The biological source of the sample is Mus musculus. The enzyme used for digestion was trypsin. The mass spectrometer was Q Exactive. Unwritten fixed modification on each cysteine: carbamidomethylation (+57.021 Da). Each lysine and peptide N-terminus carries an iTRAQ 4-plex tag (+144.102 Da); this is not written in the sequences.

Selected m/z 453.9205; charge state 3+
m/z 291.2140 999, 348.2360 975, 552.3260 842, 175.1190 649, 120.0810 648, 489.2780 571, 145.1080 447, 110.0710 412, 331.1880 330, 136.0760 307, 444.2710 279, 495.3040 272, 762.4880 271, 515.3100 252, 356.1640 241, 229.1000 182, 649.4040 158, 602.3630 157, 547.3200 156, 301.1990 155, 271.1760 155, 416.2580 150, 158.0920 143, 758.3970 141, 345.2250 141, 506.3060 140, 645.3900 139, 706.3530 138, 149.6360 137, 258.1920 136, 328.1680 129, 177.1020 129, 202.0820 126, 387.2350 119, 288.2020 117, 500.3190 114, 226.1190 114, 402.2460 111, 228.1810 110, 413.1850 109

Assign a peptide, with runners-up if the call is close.
WIAQDLSNLR
Confidence: 0.99

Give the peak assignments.
whole tag = 145.1080, y1-NH3 = 158.0920, y1 = 175.1190, y2-NH3 = 271.1760, y2 = 288.2020, b1 = 331.1880, y3 = 402.2460, b2 = 444.2710, y4 = 489.2780, b3 = 515.3100, y5 = 602.3630, b5 = 758.3970

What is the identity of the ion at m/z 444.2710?
m/z 444.2710 is due to b2, that is, the first 2 residues (WI), charge 1+.